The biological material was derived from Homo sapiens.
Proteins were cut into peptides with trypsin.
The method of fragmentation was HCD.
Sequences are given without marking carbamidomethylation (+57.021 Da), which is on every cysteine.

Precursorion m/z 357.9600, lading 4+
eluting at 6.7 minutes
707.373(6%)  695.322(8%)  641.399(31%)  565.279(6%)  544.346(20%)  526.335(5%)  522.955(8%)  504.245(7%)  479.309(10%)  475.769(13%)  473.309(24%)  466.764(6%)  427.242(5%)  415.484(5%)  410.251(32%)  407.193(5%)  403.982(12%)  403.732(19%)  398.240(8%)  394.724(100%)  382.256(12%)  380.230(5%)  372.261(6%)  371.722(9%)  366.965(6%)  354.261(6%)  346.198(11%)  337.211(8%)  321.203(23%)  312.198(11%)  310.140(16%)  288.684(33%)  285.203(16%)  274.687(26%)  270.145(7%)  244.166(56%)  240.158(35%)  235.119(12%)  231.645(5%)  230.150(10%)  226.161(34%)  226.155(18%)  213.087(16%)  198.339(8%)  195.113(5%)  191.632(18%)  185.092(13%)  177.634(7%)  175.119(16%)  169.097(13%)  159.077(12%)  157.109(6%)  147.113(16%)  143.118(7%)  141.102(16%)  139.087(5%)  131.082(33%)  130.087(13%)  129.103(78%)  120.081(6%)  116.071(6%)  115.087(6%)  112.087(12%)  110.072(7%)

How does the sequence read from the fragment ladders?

Charge 4+ and m/z 357.9600 put the neutral mass of the precursor at 1427.811 Da.

y series, C-terminal end first, starting from the mass of water plus a proton (19.018):
y1 147.113: +128.095 = K
y2 244.166: +97.053 = P
y3 372.261: +128.095 = K
y4 473.309: +101.048 = T
y5 544.346: +71.037 = A
y6 641.399: +97.053 = P
The last y ion falls 787.42 short of MH+, which corresponds to a gap of unknown composition

b series (read from the N-terminus; start 1.007, a proton):
b2 285.203: +284.196 = maybe K + R; order not shown
b3 382.256: +97.053 = P
b4 479.309: +97.053 = P

Between the cleavages of b 479.309 and y 641.399, by the precursor mass: 309.12 = a gap of unknown composition

Combined: <284.196>PP<309.12>PATKPK. These steps give only the mass of each gap.

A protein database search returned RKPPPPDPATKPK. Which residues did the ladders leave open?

284.196: RK, 284.196 by calculation
309.12: PPD, 309.132 by calculation
Peptide mass: 1427.825 Da (calculated).

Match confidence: 90%
Ions assigned: b7^2 394.724, y1-H2O 129.103, y2 244.166, b4^2 240.158, b5^2 288.684, y6 641.399, y4 473.309, y6^2 321.203, y5 544.346, b3^2 191.632, y2-H2O 226.155, internal PPD 310.140, internal PD 213.087, b2 285.203, internal PA-CO 141.102, y1 147.113, y1-NH3 130.087, internal PD-CO 185.092, y9^2 475.769, internal PA 169.097, b3 382.256, immonium R-NH3 112.087, y6-H2O^2 312.198, internal TK 230.150, b4 479.309, b6^2 337.211, internal PATK 398.240, internal PPPPD 504.245, internal PAT 270.145, a3 354.261, y9-H2O^2 466.764, y3 372.261, internal PPPD 407.193, internal PP 195.113, y8^2 427.242, b4-NH3^2 231.645, y5-H2O 526.335